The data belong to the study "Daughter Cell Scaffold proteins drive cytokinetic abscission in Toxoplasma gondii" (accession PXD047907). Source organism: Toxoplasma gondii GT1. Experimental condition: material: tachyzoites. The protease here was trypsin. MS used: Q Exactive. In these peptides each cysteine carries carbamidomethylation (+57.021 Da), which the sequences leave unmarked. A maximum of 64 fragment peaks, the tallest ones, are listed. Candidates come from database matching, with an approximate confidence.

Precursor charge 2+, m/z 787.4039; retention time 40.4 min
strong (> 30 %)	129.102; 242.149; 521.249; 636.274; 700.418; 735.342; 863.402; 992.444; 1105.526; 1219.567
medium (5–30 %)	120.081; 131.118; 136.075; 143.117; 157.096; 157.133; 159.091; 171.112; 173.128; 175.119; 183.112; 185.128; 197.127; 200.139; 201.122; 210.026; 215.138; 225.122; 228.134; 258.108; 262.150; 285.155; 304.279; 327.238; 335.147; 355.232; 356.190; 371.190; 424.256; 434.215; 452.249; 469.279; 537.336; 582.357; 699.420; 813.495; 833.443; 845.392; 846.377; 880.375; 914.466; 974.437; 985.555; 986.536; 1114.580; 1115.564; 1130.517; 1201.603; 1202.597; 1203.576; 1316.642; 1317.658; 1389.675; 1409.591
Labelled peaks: 175.119 is y1 +R; 335.147 is y2 +C; 434.215 is y3 +V; 521.249 is y4 +S; 636.274 is y5 +D; 735.342 is y6 +V; 863.402 is y7 +Q; 992.444 is y8 +E; 1105.526 is y9 +L; 1219.567 is y10 +N; 1389.675 is y12 +GL; 185.128 is b2 +LA; 242.149 is b3 +G; 355.232 is b4 +L; 469.279 is b5 +N; 582.357 is b6 +L; 845.392 is y7-H2O; 846.377 is y7-NH3; 974.437 is y8-H2O; 452.249 is b5-NH3; 157.133 is a2; 327.238 is a4; 143.117 is internal GL-CO; 171.112 is internal GL; 200.139 is internal LN-CO; 228.134 is internal LN; 258.108 is internal EQ; 285.155 is internal GLN; 356.190 is internal AGLN; 371.190 is internal LEQ
What it could be:
#1 LAGLNLEQVDSVCR (near certain, 99%)
Mods: only the fixed ones
Elemental formula: C65H112N20O23S
Precursor error: +0.2 ppm
Bond coverage: 12 of 13
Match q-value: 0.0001
Residues whose order the peaks leave open: L1-A2